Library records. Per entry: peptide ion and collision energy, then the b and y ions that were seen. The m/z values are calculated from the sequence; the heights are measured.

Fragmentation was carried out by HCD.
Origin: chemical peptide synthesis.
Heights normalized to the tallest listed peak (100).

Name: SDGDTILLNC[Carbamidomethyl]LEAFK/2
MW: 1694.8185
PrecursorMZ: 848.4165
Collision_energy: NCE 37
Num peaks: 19
147.11 55 y1
203.07 99 b2
260.09 44 b3
294.18 61 y2
365.22 94 y3
375.11 75 b4
476.16 74 b5
494.26 89 y4
497.75 1 y8 2+
589.25 36 b6
607.34 46 y5
702.33 15 b7
767.38 51 y6
815.41 5 b8
881.42 97 y7
994.50 94 y8
1107.59 100 y9
1220.67 23 y10
1321.72 8 y11

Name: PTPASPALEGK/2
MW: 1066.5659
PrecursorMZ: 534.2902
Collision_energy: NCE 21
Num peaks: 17
147.11 1 y1
199.11 37 b2
204.13 1 y2
333.18 1 y3
367.20 1 b4
435.24 100 y9 2+
446.26 1 y4
454.23 1 b5
485.76 7 y10 2+
614.35 3 y6
622.32 1 b7
701.38 4 y7
735.40 1 b8
772.42 2 y8
864.45 1 b9
869.47 62 y9
970.52 2 y10

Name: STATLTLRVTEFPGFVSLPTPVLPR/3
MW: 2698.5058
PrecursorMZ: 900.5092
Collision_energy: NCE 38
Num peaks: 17
175.12 18 y1
189.09 4 b2
272.17 17 y2
291.19 4 y5 2+
361.17 4 b4
385.26 6 y3
581.38 20 y5
682.42 6 y6
779.48 100 y7
844.49 4 b8
892.56 8 y8
979.59 32 y9
1044.60 5 b10
1078.66 9 y10
1173.65 30 b11
1320.72 15 b12
1474.79 8 b14

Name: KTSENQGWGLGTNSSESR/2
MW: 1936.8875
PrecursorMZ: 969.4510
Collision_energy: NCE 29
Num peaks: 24
175.12 13 y1
230.15 8 b2
262.15 31 y2
317.18 7 b3
391.19 7 y3
446.22 12 b4
478.23 12 y4
560.27 7 b5
565.26 16 y5
679.30 14 y6
688.33 16 b6
745.35 10 b7
780.35 13 y7
837.37 64 y8
905.40 12 y17 2+
931.43 24 b8
950.45 25 y9
988.45 8 b9
1007.48 100 y10
1101.53 19 b10
1193.55 27 y11
1250.58 55 y12
1378.63 10 y13
1492.68 7 y14

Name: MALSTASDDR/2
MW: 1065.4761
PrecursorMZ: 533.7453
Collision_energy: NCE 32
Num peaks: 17
175.12 16 y1
203.08 68 b2
290.15 27 y2
316.17 16 b3
332.65 1 y6 2+
403.20 3 b4
405.17 4 y3
432.71 1 y8 2+
468.23 1 y9 2+
492.20 16 y4
504.25 1 b5
563.24 28 y5
575.29 1 b6
664.29 45 y6
751.32 100 y7
864.41 54 y8
935.44 24 y9

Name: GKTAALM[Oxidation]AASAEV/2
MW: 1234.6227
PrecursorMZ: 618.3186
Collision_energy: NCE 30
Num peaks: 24
118.09 73 y1
186.12 40 b2
247.13 50 y2
287.17 6 b3
318.17 19 y3
345.19 13 b7 2+
358.21 22 b4
380.70 14 b8 2+
405.20 16 y4
416.22 17 b9 2+
429.25 38 b5
459.74 27 b10 2+
476.24 6 y5
495.26 21 b11 2+
542.33 46 b6
547.27 10 y6
559.78 18 b12 2+
689.37 38 b7
694.31 11 y7
760.40 35 b8
831.44 76 b9
918.47 59 b10
989.51 100 b11
1118.55 75 b12

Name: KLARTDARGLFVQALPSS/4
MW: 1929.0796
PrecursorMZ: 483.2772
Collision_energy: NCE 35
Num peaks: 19
106.05 19 y1
193.08 11 y2
242.19 1 b2
290.13 62 y3
410.58 7 b11 3+
443.60 17 b12 3+
456.77 1 b8 2+
485.28 1 b9 2+
486.28 29 b13 3+
509.96 4 b14 3+
541.83 2 b10 2+
615.36 36 b11 2+
664.89 86 b12 2+
685.40 11 b6
701.38 2 y7
728.92 99 b13 2+
756.44 7 b7
764.44 100 b14 2+
820.98 12 b15 2+

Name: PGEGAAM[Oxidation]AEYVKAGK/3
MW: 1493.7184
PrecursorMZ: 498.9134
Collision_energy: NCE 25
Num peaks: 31
147.11 10 y1
155.08 27 b2
204.13 10 y2
251.67 4 y5 2+
275.17 19 y3
284.12 23 b3
333.20 26 y6 2+
341.15 9 b4
397.72 11 y7 2+
403.27 28 y4
412.18 17 b5
433.24 31 y8 2+
483.22 79 b6
502.33 51 y5
506.76 26 y9 2+
542.28 19 y10 2+
577.80 8 y11 2+
606.31 47 y12 2+
630.26 41 b7
646.30 4 b13 2+
665.40 88 y6
670.83 36 y13 2+
674.81 5 b14 2+
699.34 100 y14 2+
701.29 35 b8
794.44 32 y7
830.33 25 b9
865.48 36 y8
993.40 5 b10
1012.51 3 y9
1092.47 3 b11

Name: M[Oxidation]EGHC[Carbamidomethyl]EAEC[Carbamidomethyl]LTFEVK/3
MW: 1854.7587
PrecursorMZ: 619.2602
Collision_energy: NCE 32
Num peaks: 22
147.11 28 y1
246.18 40 y2
277.09 4 b2
375.22 14 y3
380.62 34 b6 2+
416.14 19 b7 2+
448.73 4 y7 2+
471.17 6 b4
480.66 12 b8 2+
522.29 42 y4
560.68 13 b9 2+
623.34 100 y5
631.20 5 b5
736.42 62 y6
760.24 22 b6
790.35 6 y13 2+
831.28 36 b7
896.45 65 y7
960.32 44 b8
1025.50 23 y8
1096.53 12 y9
1120.35 14 b9

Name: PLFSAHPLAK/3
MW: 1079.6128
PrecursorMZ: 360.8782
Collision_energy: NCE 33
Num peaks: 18
147.11 29 y1
211.14 58 b2
214.65 18 y4 2+
218.15 49 y2
283.18 11 y5 2+
327.17 6 b6 2+
331.23 23 y3
358.21 9 b3
362.21 12 y7 2+
428.29 100 y4
435.75 10 y8 2+
445.24 7 b4
516.28 6 b5
565.35 10 y5
636.38 9 y6
653.34 10 b6
723.41 39 y7
870.48 8 y8

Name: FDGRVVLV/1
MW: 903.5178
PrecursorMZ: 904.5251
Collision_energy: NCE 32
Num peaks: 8
231.17 2 y2
263.10 3 b2
476.23 12 b4
575.29 4 b5
585.41 1 y5
642.43 100 y6
674.36 5 b6
787.45 8 b7

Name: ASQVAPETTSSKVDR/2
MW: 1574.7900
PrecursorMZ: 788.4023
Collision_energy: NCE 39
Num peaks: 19
159.08 5 b2
175.12 35 y1
287.14 31 b3
290.15 4 y2
386.20 18 b4
389.21 3 y3
447.24 3 y8 2+
457.24 2 b5
517.31 3 y4
560.29 8 y10 2+
595.80 1 y11 2+
604.34 8 y5
691.37 9 y6
792.42 10 y7
893.47 26 y8
1022.51 10 y9
1119.56 100 y10
1190.60 34 y11
1289.67 10 y12